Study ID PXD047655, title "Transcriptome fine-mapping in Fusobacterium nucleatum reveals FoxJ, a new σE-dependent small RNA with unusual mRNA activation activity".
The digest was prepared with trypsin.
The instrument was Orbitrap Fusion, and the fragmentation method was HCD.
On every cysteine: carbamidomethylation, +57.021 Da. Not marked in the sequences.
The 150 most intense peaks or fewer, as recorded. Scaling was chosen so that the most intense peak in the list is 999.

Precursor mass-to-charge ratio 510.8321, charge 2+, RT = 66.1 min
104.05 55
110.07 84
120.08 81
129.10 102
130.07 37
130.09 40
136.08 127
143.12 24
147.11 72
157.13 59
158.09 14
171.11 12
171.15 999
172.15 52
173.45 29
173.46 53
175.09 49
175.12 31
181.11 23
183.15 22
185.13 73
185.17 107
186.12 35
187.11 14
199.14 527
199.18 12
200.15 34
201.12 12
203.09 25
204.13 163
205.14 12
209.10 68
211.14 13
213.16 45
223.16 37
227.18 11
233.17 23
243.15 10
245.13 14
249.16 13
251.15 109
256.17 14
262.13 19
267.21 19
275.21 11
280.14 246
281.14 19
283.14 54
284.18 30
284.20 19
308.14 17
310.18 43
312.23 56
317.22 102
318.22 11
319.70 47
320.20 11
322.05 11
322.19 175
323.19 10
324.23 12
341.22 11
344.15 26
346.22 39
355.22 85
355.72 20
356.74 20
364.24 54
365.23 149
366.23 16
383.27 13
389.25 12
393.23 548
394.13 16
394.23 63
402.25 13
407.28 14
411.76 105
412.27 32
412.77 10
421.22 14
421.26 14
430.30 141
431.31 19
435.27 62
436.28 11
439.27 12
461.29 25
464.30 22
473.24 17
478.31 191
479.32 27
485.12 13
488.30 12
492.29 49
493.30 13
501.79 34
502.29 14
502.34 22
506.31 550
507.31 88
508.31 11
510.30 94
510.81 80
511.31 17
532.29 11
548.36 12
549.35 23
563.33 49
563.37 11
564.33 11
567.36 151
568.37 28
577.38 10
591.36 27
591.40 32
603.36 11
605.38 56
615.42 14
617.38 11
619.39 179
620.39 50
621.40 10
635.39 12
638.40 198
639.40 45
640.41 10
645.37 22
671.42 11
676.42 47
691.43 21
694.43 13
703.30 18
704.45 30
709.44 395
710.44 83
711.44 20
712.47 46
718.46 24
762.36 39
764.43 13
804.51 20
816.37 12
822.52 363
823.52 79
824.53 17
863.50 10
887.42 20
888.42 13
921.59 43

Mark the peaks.
y1+ +K 147.11, y2+ +G 204.13, y3+ +I 317.22, y4+ +L 430.30, y5+ +H 567.36, y5++ 284.18, y6+ +A 638.40, y6++ 319.70, y7+ +A 709.44, y7++ 355.22, y8+ +I 822.52, y8++ 411.76, y9+ +V 921.59, b2+ +VV 199.14, b3+ +I 312.23, b4+ +A 383.27, b6+ +AH 591.36, b7+ +L 704.45, y1-H2O+ 129.10, y1-NH3+ 130.09, y2-H2O+ 186.12, y2-NH3+ 187.11, a2+ 171.15, a6+ 563.37, internal-IG-CO 143.12, internal-IA-CO 157.13, internal-IG 171.11, internal-AH-CO 181.11, internal-IA 185.13, internal-VI-CO 185.17, internal-LI-CO 199.18, internal-AH 209.10, internal-VI 213.16, internal-HL-CO 223.16, internal-LI 227.18, internal-HL 251.15, internal-IAA 256.17, internal-AAH 280.14, internal-VIA 284.20, internal-AHL 322.19, internal-HLI 364.24, internal-IAAH 393.23, internal-HLIG 421.26, internal-AHLI 435.27, imm(H) 110.07, a2+ M+1 172.15, b2+ M+1 200.15, y2+ M+1 205.14, internal-AAH M+1 281.14, y3+ M+1 318.22, y6++ M+1 320.20, internal-AHL M+1 323.19, y7++ M+1 355.72, internal-IAAH M+1 394.23, y8++ M+1 412.27, y8++ M+2 412.77, y4+ M+1 431.31, internal-AHLI M+1 436.28, y5+ M+1 568.37, y6+ M+1 639.40, y6+ M+2 640.41, y7+ M+1 710.44, y7+ M+2 711.44, y8+ M+1 823.52, y8+ M+2 824.53

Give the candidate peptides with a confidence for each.
VVIAAHLIGK 99%
Probably co-isolated: YFPILNKK/2 at m/z 511.80, with y2+ 275.21, y3+ 389.25, y4+ 502.34, y5+ 615.42, y6+ 712.47